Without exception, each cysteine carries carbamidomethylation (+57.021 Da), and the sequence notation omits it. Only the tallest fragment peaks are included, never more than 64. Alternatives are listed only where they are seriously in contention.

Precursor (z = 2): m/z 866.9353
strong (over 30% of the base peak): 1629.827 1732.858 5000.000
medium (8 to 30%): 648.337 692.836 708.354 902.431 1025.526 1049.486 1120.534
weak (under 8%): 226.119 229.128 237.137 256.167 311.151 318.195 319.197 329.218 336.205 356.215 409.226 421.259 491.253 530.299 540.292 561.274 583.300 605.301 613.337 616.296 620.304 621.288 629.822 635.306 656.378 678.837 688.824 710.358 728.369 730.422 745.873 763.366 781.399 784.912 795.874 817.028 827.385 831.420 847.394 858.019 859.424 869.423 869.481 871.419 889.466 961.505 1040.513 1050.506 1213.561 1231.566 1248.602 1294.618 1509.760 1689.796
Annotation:
- y3 +YAR, 409.226
- y6 +PMA, 708.354
- y8 +GH, 902.431
- y9 +F, 1049.486
- y10 +A, 1120.534
- y11 +Q, 1248.602
- y12(2+) +Q, 688.824
- b6, 613.337
- b8 +AF, 831.420
- b10 +GH, 1025.526
- y2-NH3, 229.128
- y11-NH3, 1231.566
- y11-NH3(2+), 616.296
- b3-H2O, 226.119
- b9-NH3, 871.419
- parent, 1732.858
Hits:
- ATALQQAFGHPMAYAR: 90%
PTMs: none; Formula: C77H117N23O21S; Theoretical neutral mass: 1731.8515 Da; Error: +2.6 ppm; Backbone bonds with an ion: 7 of 15; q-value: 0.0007; Neutral mass: 1731.856 Da

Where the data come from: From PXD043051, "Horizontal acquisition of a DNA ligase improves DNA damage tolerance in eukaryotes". The analysed material came from Adineta vaga. Recorded for this sample: material: whole animal soluble protein extract. Digested with trypsin. Instrument: timsTOF Pro.